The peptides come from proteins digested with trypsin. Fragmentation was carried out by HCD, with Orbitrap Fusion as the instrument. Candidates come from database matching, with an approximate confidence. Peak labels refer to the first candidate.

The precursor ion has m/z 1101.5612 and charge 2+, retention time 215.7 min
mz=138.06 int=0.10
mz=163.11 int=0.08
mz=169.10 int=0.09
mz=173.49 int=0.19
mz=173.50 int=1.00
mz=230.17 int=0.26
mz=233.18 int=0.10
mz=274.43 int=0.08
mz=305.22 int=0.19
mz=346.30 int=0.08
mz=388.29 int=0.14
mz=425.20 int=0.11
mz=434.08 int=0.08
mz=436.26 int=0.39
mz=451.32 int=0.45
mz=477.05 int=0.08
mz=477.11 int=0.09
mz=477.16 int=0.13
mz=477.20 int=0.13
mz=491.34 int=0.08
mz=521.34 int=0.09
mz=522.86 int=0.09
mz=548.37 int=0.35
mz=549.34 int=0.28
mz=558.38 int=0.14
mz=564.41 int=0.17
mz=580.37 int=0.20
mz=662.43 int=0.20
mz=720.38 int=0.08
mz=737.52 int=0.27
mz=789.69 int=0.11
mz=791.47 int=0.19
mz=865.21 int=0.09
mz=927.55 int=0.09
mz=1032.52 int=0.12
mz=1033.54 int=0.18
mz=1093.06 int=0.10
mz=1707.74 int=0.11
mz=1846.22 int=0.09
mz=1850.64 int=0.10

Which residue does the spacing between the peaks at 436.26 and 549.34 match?
The two peaks differ by 113.08; this matches leucine or isoleucine (L/I), residue mass 113.08.

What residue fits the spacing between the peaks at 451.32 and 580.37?
The observed gap, 129.05, agrees with the residue mass of glutamate (E), 129.04.

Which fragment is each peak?
y1 +K(tmtpro) = 451.32; y2 +E = 580.37; y6 = 1032.52; b1 +(tmtpro)-M = 436.26; b2 +L = 549.34; b3 +L = 662.43; b4 +E = 791.47; a2 = 521.34; cleaved tag = 305.22

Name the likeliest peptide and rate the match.
(tmtpro)-MLLEYTDSSYDEK(tmtpro), confident, 99%

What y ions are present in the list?
y1, y2 and y6.

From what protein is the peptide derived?
Glutathione S-transferase Mu 1 (Gstm1, P10649), residues 19 to 31.

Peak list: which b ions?
b1, b2, b3 and b4.